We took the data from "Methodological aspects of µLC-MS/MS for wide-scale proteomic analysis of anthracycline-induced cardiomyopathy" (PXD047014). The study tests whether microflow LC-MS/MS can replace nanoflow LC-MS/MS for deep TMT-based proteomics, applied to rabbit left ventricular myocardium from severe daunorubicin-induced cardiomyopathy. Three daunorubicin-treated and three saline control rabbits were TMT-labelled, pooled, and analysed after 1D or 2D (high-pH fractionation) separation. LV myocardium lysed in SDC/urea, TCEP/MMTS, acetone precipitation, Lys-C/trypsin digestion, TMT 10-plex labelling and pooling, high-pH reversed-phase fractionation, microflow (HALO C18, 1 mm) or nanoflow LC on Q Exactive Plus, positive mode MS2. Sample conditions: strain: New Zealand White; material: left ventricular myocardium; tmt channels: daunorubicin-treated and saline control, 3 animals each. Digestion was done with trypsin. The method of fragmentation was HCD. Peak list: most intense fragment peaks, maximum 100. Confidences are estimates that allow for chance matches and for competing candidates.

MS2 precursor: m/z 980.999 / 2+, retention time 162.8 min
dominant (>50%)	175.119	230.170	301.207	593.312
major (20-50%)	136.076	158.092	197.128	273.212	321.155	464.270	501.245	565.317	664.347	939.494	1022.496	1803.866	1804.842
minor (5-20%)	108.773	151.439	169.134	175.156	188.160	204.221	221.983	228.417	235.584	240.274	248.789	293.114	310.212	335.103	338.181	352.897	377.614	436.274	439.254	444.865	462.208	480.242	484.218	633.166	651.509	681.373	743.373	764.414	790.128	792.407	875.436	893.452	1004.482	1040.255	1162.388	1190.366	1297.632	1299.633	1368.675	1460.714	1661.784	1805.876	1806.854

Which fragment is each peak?
175.119 = y1, 338.181 = y2, 501.245 = y3, 743.373 = y5, 939.494 = y7, 1297.632 = y10, 1368.675 = y11, 301.207 = b1, 464.270 = b2, 593.312 = b3, 664.347 = b4, 792.407 = b5, 893.452 = b6, 1022.496 = b7, 158.092 = y1-NH3, 321.155 = y2-NH3, 484.218 = y3-NH3, 875.436 = b6-H2O, 1004.482 = b7-H2O, 273.212 = a1, 436.274 = a2, 565.317 = a3, 764.414 = a5, 169.134 = internal PV-CO, 197.128 = internal PV, 293.114 = internal YE, 310.212 = internal PVL, 439.254 = internal EPVL, 136.076 = immonium Y, 230.170 = cleaved tag

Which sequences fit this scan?
[+229.1629]-AYEAQTEPVLEYYR - 0.99

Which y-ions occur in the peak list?
y1, y2, y3, y5, y7, y10 and y11.

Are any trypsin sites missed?
It has none.

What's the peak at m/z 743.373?
Ion: y5. m/z: 743.373. Corresponds to the last 5 residues (LEYYR), charge 1+.

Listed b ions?
b1, b2, b3, b4, b5, b6 and b7.